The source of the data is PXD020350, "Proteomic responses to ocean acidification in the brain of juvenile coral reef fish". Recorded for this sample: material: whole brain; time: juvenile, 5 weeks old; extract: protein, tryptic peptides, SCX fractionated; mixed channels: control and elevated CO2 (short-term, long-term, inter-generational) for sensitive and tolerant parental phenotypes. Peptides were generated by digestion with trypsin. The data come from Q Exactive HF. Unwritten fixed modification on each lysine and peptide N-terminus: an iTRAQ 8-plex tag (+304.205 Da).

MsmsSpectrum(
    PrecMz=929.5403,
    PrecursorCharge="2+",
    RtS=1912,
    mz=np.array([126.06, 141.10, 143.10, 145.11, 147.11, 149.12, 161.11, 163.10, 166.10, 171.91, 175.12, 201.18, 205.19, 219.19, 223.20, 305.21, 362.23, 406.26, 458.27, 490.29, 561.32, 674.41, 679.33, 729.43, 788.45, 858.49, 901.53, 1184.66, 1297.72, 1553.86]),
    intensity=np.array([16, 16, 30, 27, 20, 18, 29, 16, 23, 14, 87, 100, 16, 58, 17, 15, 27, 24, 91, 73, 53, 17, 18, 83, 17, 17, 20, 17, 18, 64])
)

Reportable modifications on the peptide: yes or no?
None.

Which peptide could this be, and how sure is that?
- GQAINLLDTAVPVSR (confident)

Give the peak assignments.
175.12  y1
305.21  intact tag
362.23  b1
458.27  y4
490.29  b2
561.32  b3
674.41  b4
729.43  y7
788.45  b5
901.53  b6
1184.66  y11
1297.72  y12

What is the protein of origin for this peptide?
Dynamin-1-like protein (A0A3Q1EWS7), residues 557 to 571 (shared; other genes: 1).

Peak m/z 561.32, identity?
Ion: b3. m/z: 561.32. Corresponds to the first 3 residues (GQA), charge 1+.

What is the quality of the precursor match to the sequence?
The expected m/z is 929.5386, making the error +1.8 ppm.

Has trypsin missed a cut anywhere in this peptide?
Zero.